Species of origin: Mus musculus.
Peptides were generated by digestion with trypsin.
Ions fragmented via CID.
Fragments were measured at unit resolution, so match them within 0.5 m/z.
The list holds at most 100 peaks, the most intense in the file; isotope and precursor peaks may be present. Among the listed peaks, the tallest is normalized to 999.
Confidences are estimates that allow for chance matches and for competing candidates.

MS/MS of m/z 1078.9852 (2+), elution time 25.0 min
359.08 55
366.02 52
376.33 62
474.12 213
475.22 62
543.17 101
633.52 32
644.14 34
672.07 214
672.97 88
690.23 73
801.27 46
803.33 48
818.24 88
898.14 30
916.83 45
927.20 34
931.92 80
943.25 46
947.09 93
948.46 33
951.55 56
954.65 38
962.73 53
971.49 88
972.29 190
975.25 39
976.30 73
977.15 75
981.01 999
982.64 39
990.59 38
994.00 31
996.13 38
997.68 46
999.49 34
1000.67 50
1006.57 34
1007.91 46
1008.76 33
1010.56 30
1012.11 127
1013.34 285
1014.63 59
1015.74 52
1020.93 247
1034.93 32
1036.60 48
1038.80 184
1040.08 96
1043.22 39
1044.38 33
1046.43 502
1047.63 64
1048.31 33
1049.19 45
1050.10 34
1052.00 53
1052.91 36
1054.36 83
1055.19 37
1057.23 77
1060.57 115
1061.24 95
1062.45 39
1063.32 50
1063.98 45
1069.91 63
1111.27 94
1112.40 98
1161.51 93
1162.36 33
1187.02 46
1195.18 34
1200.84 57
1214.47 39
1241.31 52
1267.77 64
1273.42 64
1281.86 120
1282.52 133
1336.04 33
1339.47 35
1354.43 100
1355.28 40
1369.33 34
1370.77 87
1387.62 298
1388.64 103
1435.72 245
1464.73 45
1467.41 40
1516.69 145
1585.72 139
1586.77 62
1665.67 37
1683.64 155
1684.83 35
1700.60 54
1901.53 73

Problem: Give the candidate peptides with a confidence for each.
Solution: [TMT6plex]-EDS[Phospho]EPEDVEQGQEK[TMT6plex], 0.99

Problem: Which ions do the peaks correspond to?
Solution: 376.33 y1 | 474.12 b2 | 475.22 b2 isotope | 543.17 b3-H3PO4 | 690.23 y4 | 801.27 y5-NH3 | 818.24 y5 | 1013.34 b7-H3PO4 | 1046.43 y7 | 1069.91 prec-H2O++ | 1111.27 b7 | 1112.40 b8-H3PO4 | 1161.51 y8 | 1162.36 y8 isotope | 1339.47 b9 | 1387.62 y10 | 1388.64 y10 isotope | 1467.41 b10 | 1516.69 y11 | 1585.72 y12-H3PO4 | 1586.77 y12-H3PO4 isotope | 1665.67 y12-H2O | 1683.64 y12 or b13-H3PO4

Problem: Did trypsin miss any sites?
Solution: No site was missed.

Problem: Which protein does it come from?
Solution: Midasin (Mdn1, A2ANY6), residues 4825 to 4838.